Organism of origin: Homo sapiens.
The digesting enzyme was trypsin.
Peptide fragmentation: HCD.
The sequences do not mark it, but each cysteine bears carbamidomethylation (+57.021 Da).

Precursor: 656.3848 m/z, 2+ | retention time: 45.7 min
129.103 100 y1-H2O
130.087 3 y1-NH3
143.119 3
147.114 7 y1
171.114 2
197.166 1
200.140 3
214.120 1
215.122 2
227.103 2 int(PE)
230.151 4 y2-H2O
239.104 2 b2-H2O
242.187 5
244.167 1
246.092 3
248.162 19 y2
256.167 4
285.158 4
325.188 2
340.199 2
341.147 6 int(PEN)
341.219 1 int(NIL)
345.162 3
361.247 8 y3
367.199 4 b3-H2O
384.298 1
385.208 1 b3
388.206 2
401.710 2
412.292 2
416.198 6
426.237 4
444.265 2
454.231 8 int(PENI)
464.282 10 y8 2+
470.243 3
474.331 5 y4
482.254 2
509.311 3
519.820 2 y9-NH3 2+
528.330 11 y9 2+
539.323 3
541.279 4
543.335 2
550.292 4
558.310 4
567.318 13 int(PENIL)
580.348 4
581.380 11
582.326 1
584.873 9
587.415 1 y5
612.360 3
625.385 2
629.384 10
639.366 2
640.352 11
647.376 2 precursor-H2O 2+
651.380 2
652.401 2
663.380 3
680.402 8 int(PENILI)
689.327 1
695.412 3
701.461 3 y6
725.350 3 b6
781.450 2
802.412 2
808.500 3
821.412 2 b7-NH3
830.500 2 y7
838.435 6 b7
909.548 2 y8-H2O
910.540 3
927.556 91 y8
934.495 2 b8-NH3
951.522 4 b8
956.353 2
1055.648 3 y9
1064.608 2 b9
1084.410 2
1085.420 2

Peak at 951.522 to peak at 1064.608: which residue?
Observed difference: 113.086. Matching residue: leucine or isoleucine (L/I). Residue mass: 113.084.

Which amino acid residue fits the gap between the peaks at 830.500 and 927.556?
With a residue mass of 97.053, proline (P) matches the gap of 97.056.

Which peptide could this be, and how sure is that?
(+42.01)-DVKPENILITK
Estimated confidence: 0.99

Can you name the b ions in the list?
b3, b6, b7, b8 and b9.